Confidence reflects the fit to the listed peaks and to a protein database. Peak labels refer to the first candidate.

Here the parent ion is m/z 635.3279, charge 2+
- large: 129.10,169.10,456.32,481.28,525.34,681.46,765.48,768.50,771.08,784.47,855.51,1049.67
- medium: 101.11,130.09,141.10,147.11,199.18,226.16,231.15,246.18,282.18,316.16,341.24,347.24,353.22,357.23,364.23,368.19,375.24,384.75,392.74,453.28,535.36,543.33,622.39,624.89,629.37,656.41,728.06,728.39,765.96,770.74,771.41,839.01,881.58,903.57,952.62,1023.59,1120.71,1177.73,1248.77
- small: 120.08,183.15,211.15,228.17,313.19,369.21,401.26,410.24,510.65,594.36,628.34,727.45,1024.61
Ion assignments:
y1-H2O 129.10
y1 147.11
y1-NH3 130.09
a1 101.11
Imm-F 120.08
Proposed peptide: KNIFDTDAFAK
Certainty: 0.60
Alternative assignments: other [0.40]
Looks chimeric with: KVFPAIAGAPALSPKPLVK, charge 3, m/z 635.40; its peaks: b2 228.17, y2 246.18, b3 375.24, y4 456.32, b5 543.33, b6 656.41, y6 681.46, b7 727.45, y7 768.50, b8 784.47, b9 855.51, y8 881.58, y9 952.62, b11 1023.59, y10 1049.67, y11 1120.71, y12 1177.73, y13 1248.77

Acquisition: organism=Akkermansia muciniphila ATCC BAA-835. Experimental condition: strain: MucT (ATCC BAA-835); material: cells; medium: basal medium; treatment: vehicle control; time: 21 h. Enzyme: trypsin. Instrument = Orbitrap Exploris 480; fragmentation = HCD.